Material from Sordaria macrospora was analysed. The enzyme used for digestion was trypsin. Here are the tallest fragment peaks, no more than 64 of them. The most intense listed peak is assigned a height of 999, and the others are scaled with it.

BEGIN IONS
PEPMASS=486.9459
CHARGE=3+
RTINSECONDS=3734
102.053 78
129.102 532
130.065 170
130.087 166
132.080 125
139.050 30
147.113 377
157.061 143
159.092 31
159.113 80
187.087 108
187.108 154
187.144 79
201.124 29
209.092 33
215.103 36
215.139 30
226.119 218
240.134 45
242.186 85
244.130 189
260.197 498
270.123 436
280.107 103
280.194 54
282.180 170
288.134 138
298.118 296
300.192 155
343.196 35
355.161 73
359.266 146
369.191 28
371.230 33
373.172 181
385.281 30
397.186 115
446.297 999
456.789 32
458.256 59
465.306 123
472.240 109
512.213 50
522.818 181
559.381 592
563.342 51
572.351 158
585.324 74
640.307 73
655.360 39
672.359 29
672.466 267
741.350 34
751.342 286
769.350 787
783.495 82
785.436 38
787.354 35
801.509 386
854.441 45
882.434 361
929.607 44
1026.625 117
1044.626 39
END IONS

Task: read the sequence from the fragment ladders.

The precursor, m/z 486.9459 with charge state 3+, has neutral mass 1457.816 Da.

y series, C-terminal end first, starting from the mass of water plus a proton (19.018):
y1 147.113: +128.095 = K
y2 260.197: +113.084 = L/I
y3 359.266: +99.069 = V
y4 446.297: +87.031 = S
y5 559.381: +113.084 = L/I
y6 672.466: +113.085 = L/I
y7 801.509: +129.043 = E
y8 929.607: +128.098 = K
y9 1044.626: +115.019 = D
Between the last y ion and the whole peptide (MH+): 414.20 = a gap of unknown composition

Putting the steps together: [gap 414.20]DKELLSVLK. This is not a full sequence. I and L are not distinguished.

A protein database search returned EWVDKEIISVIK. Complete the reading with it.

Gap 414.20 -> EWV (414.190)
The peptide's calculated mass is 1457.813 Da.

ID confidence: very strong, 99%
Assignments: 129.102 (y_1-H2O); 130.087 (y_1-NH3); 147.113 (y_1); 159.092 (W immonium); 159.113 (internal SV-CO); 187.108 (internal SV); 201.124 (internal IS); 215.103 (internal VD); 215.139 (y_4-NH3^2); 242.186 (y_2-H2O); 244.130 (internal DK); 260.197 (y_2); 280.194 (y_5^2); 282.180 (internal ISV-H2O); 288.134 (a_2); 298.118 (b_2-H2O); 300.192 (internal ISV); 343.196 (internal VDK); 355.161 (internal DKE-H2O); 359.266 (y_3); 371.230 (internal KEI); 373.172 (internal DKE); 397.186 (b_3-H2O); 446.297 (y_4); 456.789 (y_8-NH3^2); 465.306 (y_8^2); 472.240 (internal VDKE); 512.213 (b_4-H2O); 522.818 (y_9^2); 559.381 (y_5); 563.342 (y_10-H2O^2); 572.351 (y_10^2); 640.307 (b_5-H2O); 672.466 (y_6); 769.350 (b_6-H2O); 783.495 (y_7-H2O); 801.509 (y_7); 882.434 (b_7-H2O); 929.607 (y_8); 1026.625 (y_9-H2O); 1044.626 (y_9)